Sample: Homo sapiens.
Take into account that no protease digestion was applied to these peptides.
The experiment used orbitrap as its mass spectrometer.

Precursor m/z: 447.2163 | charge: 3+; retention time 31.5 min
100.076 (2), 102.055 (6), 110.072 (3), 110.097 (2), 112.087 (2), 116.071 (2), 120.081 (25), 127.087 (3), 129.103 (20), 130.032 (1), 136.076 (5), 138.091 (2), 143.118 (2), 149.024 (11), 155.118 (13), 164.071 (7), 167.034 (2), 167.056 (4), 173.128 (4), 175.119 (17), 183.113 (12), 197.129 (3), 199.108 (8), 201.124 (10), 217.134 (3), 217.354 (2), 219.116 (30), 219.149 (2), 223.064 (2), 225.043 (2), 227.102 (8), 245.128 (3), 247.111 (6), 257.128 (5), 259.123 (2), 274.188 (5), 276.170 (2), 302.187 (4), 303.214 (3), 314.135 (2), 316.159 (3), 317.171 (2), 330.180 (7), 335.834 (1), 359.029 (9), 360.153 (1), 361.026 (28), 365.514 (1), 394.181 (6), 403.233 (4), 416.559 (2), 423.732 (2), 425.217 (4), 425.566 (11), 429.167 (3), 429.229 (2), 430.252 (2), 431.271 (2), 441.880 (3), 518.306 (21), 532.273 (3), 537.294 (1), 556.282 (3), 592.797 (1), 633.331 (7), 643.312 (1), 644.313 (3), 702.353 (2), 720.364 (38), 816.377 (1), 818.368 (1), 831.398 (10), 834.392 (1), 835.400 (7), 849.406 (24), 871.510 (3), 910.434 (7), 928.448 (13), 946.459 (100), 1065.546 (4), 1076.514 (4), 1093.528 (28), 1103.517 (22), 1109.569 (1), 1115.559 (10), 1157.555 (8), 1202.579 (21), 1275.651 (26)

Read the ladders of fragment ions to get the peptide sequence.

Charge 3+ and m/z 447.2163 put the neutral mass of the precursor at 1338.627 Da.

y ladder, starting at 19.018 for water plus a proton, read from the C-terminus:
y1 175.119: +156.101 = R
y2 303.214: +128.095 = K
y3 431.271: +128.057 = Q
y4 518.306: +87.035 = S
y5 633.331: +115.025 = D
y6 720.364: +87.033 = S
y7 849.406: +129.042 = E
y8 946.459: +97.053 = P
y9 1093.528: +147.069 = F
Between the last y ion and the whole peptide (MH+): 246.11 = a gap consistent with M(+15.99) + V

b series, N-terminal residue first, counted from a proton (1.007):
b2 247.111: +246.104 = a gap consistent with M(+15.99) + V
b3 394.181: +147.070 = F

That gives [246.104]FPESDSQKR; these steps do not settle the rest.

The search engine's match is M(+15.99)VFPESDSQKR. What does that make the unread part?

- M(+15.99)V: calculated 246.104, observed 246.104
The peptide's calculated mass is 1338.624 Da.

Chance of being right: 0.99
Interpreted peaks: imm E at 102.055, imm R-NH3 at 112.087, imm F at 120.081, y1 at 175.119, b2-CH4SO at 183.113, int(PE-CO) at 199.108, int(FP-CO) at 217.134, a2 at 219.116, int(PE) at 227.102, int(FP) at 245.128, b2 at 247.111, y2 at 303.214, int(PES) at 314.135, y8+++ at 316.159, y5++ at 317.171, b3-CH4SO at 330.180, b3 at 394.181, y3 at 431.271, y4 at 518.306, y5 at 633.331, b6-CH4SO at 643.312, y6-H2O at 702.353, y6 at 720.364, y7-H2O at 831.398, y7 at 849.406, y8-H2O at 928.448, y8 at 946.459, y9 at 1093.528